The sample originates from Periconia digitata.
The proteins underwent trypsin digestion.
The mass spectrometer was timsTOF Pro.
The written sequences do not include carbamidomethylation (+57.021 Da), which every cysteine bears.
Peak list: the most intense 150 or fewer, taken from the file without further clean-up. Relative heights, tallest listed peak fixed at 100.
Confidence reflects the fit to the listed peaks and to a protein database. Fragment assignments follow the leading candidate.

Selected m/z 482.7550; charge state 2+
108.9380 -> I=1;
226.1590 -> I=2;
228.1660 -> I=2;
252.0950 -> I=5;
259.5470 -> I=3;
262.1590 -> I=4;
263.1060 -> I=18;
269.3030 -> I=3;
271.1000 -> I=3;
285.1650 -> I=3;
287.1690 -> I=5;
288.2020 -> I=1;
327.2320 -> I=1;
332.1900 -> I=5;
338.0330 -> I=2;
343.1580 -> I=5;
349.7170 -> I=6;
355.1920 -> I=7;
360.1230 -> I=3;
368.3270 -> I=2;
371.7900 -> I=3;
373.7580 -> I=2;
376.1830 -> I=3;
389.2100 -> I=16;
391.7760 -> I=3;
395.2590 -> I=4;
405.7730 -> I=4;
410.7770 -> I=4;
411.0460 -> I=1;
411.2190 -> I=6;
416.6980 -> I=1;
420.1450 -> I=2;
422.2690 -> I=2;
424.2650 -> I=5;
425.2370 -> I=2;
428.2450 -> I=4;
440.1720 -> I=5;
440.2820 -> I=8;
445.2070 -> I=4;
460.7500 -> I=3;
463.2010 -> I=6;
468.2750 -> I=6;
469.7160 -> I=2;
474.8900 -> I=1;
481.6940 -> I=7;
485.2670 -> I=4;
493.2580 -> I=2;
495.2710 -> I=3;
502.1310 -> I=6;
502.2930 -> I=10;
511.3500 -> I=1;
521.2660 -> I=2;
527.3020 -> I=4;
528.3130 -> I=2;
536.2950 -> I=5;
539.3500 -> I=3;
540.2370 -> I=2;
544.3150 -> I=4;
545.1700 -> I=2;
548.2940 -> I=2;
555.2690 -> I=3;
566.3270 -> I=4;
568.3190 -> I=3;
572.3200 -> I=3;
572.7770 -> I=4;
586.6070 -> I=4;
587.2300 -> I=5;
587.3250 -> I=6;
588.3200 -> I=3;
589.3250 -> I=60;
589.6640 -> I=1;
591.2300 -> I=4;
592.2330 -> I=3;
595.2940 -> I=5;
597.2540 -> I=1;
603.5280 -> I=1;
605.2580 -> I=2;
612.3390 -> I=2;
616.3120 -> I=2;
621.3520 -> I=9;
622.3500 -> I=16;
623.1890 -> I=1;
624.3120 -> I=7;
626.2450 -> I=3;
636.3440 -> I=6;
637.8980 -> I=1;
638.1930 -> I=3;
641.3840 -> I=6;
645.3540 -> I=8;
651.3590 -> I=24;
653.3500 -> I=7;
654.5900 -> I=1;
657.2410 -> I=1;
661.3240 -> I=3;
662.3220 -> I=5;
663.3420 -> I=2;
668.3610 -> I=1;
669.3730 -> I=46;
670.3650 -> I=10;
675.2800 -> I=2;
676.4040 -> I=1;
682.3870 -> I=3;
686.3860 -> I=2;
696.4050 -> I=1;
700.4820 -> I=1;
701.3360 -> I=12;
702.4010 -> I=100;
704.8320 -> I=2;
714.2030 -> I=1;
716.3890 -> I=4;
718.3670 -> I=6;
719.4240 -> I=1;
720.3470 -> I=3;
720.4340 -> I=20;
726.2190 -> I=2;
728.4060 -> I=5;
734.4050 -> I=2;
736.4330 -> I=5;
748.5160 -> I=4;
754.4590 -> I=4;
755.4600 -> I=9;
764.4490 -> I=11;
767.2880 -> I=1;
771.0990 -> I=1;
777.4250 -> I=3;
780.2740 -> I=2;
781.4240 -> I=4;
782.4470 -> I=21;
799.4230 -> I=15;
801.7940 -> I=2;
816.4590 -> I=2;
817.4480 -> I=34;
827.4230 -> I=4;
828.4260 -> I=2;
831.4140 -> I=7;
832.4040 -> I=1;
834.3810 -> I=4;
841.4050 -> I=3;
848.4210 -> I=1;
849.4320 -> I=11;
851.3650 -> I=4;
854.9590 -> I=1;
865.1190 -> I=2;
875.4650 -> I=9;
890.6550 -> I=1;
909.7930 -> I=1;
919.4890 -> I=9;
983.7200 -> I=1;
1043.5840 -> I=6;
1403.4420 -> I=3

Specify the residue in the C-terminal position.
K, lysine.

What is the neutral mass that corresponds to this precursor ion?
From (m/z − 1.00728) × 2 we get 963.495 Da.

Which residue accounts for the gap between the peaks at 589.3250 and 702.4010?
Here the gap is 113.0760, a match for leucine or isoleucine (L/I) with its residue mass of 113.0841.

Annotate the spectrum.
y3 (332.19), b3 (376.18), y4 (389.21), b4-H2O (445.21), y5-NH3 (485.27), y5 (502.29), y6 (589.33), y7 (702.40), y8-H2O (799.42)

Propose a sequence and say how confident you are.
FDLSIGGQK
Reliability: 0.99
Not ruled out: nothing close

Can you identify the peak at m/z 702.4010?
For m/z 702.4010, the assignment is y7: the last 7 residues (LSIGGQK), charge 1+.

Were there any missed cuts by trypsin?
No site was missed.

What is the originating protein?
peptidylprolyl isomerase (PDIGIT_LOCUS15619, A0A9W4XZF4), residues 36 to 44.